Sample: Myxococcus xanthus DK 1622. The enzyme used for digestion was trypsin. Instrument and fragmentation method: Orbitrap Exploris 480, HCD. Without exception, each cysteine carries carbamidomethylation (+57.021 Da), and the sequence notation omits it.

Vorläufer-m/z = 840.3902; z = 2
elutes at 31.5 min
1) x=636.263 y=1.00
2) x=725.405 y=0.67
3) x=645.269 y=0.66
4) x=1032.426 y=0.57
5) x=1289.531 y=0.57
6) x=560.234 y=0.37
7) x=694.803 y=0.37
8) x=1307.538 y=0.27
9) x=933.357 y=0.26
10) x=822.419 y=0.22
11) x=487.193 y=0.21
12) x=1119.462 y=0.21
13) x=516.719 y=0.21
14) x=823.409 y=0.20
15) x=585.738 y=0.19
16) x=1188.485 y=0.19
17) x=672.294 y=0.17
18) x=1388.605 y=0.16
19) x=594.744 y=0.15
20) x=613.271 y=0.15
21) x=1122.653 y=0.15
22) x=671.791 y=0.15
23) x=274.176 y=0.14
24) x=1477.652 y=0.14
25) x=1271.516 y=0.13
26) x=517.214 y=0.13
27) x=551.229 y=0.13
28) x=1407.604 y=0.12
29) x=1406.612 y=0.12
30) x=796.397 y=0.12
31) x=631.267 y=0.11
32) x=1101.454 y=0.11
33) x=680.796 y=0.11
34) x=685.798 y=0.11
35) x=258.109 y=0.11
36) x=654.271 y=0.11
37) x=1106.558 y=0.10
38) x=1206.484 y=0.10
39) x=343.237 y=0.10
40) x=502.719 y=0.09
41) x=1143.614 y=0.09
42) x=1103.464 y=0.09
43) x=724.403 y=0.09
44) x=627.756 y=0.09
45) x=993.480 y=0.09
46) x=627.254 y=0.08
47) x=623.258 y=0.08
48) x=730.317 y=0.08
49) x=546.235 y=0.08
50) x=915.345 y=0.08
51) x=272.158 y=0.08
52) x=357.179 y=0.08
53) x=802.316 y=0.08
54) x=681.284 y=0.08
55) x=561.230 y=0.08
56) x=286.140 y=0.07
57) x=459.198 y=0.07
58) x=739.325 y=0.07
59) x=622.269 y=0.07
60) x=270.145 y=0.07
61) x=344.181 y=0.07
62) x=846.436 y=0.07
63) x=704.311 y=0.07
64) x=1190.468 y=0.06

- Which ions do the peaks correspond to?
  645.269 = b12-H2O++, 1032.426 = b9+, 1289.531 = b12-H2O+, 560.234 = b10++, 694.803 = b13-H2O++, 1307.538 = b12+, 933.357 = b8+, 487.193 = b4+, 1119.462 = b10+, 516.719 = b9++, 1188.485 = b11-H2O+, 1388.605 = b13-H2O+, 594.744 = b11-H2O++, 274.176 = y3+, 1477.652 = b14+, 551.229 = b10-H2O++, 1407.604 = b13+ isotope, 1406.612 = b13+, 1101.454 = b10-H2O+, 654.271 = b12++, 1206.484 = b11+, 730.317 = b14-H2O++, 915.345 = b8-H2O+, 272.158 = int(TVA), 802.316 = b7+, 459.198 = a4+, 739.325 = b14++

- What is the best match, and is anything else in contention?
  YDAHPMSMVSSTVAAL
How sure: 99%

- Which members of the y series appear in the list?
  y3.

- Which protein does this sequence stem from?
  Citrate synthase (gltA, Q1D6L0), residues 130 to 145.